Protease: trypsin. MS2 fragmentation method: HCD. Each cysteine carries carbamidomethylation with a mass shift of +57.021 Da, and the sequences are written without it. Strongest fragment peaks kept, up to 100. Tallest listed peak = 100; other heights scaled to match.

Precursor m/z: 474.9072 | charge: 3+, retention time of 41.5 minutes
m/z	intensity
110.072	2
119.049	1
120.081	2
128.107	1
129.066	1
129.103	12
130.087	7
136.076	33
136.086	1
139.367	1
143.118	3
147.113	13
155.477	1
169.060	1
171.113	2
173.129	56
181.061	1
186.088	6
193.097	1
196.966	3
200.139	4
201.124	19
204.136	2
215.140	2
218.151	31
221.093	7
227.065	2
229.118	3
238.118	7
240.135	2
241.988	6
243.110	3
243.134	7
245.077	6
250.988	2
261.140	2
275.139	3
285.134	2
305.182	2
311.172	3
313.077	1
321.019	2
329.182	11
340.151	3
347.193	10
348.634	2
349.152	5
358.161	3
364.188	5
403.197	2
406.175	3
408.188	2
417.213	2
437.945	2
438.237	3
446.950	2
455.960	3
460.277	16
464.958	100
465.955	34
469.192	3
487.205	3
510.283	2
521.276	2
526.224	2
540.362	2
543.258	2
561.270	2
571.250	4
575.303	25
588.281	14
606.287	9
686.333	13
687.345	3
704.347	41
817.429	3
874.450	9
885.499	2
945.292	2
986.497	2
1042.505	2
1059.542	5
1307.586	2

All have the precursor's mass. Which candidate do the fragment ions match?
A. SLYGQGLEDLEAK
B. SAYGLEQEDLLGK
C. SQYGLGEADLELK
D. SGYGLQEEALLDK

SLYGQGLEDLEAK (A). The matched b and y ions number 12 for A, 2 for B, 4 for C and 3 for D.

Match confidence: confident
Peak identities:
  147.113 y1
  218.151 y2
  347.193 y3
  460.277 y4
  575.303 y5
  704.347 y6
  817.429 y7
  874.450 y8
  1059.542 y10
  201.124 b2
  364.188 b3
  606.287 b6
  129.103 y1-H2O
  130.087 y1-NH3
  200.139 y2-H2O
  329.182 y3-H2O
  686.333 y6-H2O
  1042.505 y10-NH3
  403.197 b4-H2O
  588.281 b6-H2O
  173.129 a2
  143.118 internal GL-CO
  171.113 internal GL
  186.088 internal GQ
  193.097 internal YG-CO
  215.140 internal LE-CO
  221.093 internal YG
  227.065 internal ED-H2O
  229.118 internal DL
  243.110 internal GQG
  243.134 internal LE
  245.077 internal ED
  340.151 internal LED-H2O
  349.152 internal YGQ
  358.161 internal LED
  406.175 internal YGQG
  487.205 internal EDLE
  136.076 Imm-Y